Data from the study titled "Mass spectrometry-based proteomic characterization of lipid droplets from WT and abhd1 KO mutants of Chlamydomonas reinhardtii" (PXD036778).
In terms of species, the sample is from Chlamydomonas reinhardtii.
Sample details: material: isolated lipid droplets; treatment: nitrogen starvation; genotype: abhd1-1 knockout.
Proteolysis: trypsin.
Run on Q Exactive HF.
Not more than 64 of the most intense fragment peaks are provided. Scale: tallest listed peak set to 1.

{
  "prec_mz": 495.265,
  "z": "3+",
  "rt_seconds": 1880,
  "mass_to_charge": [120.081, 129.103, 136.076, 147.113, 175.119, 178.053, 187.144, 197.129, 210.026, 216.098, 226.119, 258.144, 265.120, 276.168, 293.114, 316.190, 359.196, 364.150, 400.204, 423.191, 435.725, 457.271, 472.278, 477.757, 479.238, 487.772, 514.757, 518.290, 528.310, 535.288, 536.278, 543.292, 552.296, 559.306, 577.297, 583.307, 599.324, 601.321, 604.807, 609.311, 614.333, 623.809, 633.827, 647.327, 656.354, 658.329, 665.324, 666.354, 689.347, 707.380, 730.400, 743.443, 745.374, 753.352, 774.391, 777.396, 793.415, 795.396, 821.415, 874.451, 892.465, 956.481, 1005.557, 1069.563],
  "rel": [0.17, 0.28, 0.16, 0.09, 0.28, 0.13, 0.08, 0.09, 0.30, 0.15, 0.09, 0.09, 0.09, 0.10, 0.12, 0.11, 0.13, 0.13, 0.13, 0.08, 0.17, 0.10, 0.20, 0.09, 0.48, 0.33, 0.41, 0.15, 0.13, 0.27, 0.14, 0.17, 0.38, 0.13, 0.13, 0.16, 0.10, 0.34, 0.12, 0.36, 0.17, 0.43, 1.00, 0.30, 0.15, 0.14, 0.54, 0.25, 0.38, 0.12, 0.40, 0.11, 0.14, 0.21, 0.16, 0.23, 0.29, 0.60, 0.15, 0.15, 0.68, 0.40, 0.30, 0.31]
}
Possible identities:
1. ATNKLYKEIM(+15.99)EK	confident
Mods: oxidation on M10; Molecular formula: C65H110N16O21S; Bonds covered: 8 of 11; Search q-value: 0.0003; From protein: Putative NADH:ubiquinone oxidoreductase 12.5 kDa subunit (CHLRE_07g333900v5, Q6V504); Residues: 55-66; Precursor neutral mass: 1482.773 Da; Order not fixed by the main ion series: A1-T2, N3-K4, M10-E11
Peak labels:
147.113  y1
423.191  y3
536.278  y4
665.324  y5
793.415  y6
956.481  y7
1069.563  y8
535.288  y8(2+)
656.354  y10(2+)
528.310  b5
129.103  y1-18
258.144  y2-18
359.196  y3-64
472.278  y4-64
601.321  y5-64
136.076  immonium Y